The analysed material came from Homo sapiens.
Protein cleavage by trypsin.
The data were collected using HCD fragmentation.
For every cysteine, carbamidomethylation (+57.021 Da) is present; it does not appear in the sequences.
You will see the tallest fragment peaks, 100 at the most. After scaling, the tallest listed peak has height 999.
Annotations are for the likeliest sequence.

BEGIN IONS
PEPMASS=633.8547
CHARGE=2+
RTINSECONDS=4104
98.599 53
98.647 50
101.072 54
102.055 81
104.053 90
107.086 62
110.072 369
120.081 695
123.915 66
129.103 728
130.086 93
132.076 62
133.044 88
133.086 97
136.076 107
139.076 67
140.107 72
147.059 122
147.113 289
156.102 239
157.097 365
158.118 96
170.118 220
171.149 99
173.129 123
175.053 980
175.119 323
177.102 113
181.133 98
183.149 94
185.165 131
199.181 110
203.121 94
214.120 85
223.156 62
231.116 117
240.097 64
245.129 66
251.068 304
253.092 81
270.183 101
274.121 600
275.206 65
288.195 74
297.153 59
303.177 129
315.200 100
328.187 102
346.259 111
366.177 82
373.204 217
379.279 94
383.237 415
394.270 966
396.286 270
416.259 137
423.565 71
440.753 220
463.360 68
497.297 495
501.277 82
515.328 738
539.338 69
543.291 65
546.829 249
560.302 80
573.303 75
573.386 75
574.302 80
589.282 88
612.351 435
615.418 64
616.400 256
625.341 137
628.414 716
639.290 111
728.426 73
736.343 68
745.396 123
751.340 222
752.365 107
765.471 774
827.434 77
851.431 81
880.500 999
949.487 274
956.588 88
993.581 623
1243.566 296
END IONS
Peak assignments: y1 175.119; y2 303.177; y3 416.259; y4 515.328; y5 628.414; y6 765.471; y6++ 383.237; y7 880.500; y7++ 440.753; y8 993.581; y8++ 497.297; y9++ 546.829; b1 175.053; b2 274.121; b5 639.290; b6 752.365; b7 851.431; a1 147.059; p-NH3++ 625.341; DH internal 253.092; VLD internal 328.187; LDH internal 366.177; imm(Q) 101.072; imm(M) 104.053; imm(H) 110.072
Interpretation: [Carbamyl]-MVLDHLVIQR (confidence 99%)
Calculated monoisotopic mass: 1265.6914 Da
Precursor error: +2.7 ppm
Backbone bonds with an ion: 9 of 9
Residues the ladder does not order: none